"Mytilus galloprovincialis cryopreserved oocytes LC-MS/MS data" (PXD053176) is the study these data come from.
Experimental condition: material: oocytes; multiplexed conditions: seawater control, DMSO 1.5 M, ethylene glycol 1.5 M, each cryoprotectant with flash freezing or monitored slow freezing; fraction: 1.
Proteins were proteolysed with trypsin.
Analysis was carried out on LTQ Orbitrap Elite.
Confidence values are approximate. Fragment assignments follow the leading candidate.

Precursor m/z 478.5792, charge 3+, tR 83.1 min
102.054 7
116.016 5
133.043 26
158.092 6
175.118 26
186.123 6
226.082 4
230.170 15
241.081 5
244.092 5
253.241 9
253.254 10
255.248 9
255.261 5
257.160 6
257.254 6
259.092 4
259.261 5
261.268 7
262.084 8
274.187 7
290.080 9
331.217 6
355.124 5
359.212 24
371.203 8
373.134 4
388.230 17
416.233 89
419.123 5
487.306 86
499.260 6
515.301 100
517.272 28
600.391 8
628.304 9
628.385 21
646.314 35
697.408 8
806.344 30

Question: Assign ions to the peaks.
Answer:
175.118 → y1
274.187 → y2
388.230 → y3
517.272 → y4
646.314 → y5
806.344 → y6
359.212 → b1
416.233 → b2
515.301 → b3
628.385 → b4
158.092 → y1-NH3
257.160 → y2-NH3
371.203 → y3-NH3
499.260 → y4-H2O
628.304 → y5-H2O
331.217 → a1
487.306 → a3
600.391 → a4
226.082 → int EN-H2O
241.081 → int EE-H2O
244.092 → int EN
259.092 → int EE
262.084 → int C(cam)E-CO
290.080 → int C(cam)E
355.124 → int EEN-H2O
373.134 → int EEN
419.123 → int C(cam)EE
102.054 → Imm-E
133.043 → Imm-C(cam)
230.170 → tag ion

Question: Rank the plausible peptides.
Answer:
  (tmt)-EGVLC(cam)EENVR: firm, 99%